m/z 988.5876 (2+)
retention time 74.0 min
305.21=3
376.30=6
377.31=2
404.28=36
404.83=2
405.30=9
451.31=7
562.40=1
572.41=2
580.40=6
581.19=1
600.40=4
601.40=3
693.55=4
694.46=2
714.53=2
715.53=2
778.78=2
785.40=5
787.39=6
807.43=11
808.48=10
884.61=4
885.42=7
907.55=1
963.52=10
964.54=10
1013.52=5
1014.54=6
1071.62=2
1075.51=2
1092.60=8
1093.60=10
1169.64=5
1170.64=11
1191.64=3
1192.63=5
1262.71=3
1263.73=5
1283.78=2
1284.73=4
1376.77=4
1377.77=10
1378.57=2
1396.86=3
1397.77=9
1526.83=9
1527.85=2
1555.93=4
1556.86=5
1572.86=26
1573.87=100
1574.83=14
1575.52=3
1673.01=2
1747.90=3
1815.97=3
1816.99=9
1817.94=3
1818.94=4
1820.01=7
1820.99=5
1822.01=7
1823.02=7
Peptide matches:
#1 [+304.2071]-VPVNAVEGVNIEK[+304.2071] (99%)
Mods: a TMTpro tag on the N-terminus and a TMTpro tag on K13 | Calculated mass: 1975.1599 Da | Error: +0.4 ppm | Matched intensity: 35% | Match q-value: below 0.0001 | Protein: Succinate--CoA ligase [ADP-forming] subunit beta (sucC, A0A291QEH8) | Organism: Streptomyces formicae | Measured neutral mass: 1975.161 Da | Order not fixed by the main ion series: P2-V3, G8-V9
Matched peaks: 404.28 -> b1, 1572.86 -> y12, 807.43 -> y4, 963.52 -> y6, 1092.60 -> y7, 451.31 -> y1, 580.40 -> y2, 376.30 -> a1, 785.40 -> b5, 1013.52 -> b7, 1169.64 -> b9, 1376.77 -> y10, 1555.93 -> y12-NH3, 693.55 -> y3, 884.61 -> b6, 600.40 -> b3, 1191.64 -> y8, 1262.71 -> y9, 1396.86 -> b11, 1075.51 -> y7-NH3, 1283.78 -> b10, 694.46 -> y3 iso1, 572.41 -> a3

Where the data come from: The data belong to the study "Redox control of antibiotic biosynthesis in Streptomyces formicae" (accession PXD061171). Sample source (organism): Streptomyces formicae. Sample details: material: whole-cell biomass; medium: SFM agar; time: 5 days growth. Peptides were generated by digestion with trypsin. Acquisition details: instrument Orbitrap Eclipse, fragmentation CID. Fragment masses are of low resolution, good to about 0.5 m/z.